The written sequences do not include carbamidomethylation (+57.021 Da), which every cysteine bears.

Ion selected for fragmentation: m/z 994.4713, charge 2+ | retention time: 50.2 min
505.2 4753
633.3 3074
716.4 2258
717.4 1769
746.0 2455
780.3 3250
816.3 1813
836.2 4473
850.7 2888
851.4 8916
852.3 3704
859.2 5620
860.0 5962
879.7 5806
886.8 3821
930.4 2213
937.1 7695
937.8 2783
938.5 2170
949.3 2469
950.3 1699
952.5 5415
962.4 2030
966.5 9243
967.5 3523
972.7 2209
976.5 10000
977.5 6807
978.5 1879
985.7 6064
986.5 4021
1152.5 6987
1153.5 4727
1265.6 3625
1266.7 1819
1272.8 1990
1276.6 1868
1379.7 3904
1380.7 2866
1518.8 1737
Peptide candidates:
* DTTYQNLWDAFKAVCR	very high, 99%
Formula: C88H130N24O27S
Calculated monoisotopic mass: 1986.9258 Da
Error: +1.1 ppm
Share of listed intensity explained: 49%
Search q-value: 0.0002
Order taken from the database: T2-Q5, A13-R16
Peak identities:
y4	505.2
y5	633.3
y6	780.3
y7	851.4
y8	966.5
y9	1152.5
y10	1265.6
y11	1379.7
y15(2+)	937.1
b7 or y13(2+)	836.2
parent-18(2+)	985.7
y7 M+1	852.3
y8 M+1	967.5
y9 M+1	1153.5
y10 M+1	1266.7
y11 M+1	1380.7

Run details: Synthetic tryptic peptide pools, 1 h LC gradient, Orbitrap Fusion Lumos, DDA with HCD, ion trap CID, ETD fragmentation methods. Sample details: run type: standard; material: synthetic tryptic peptide pool. Fragmentation | CID. Fragment masses are of low resolution, good to about 0.5 m/z. Origin: chemical peptide synthesis.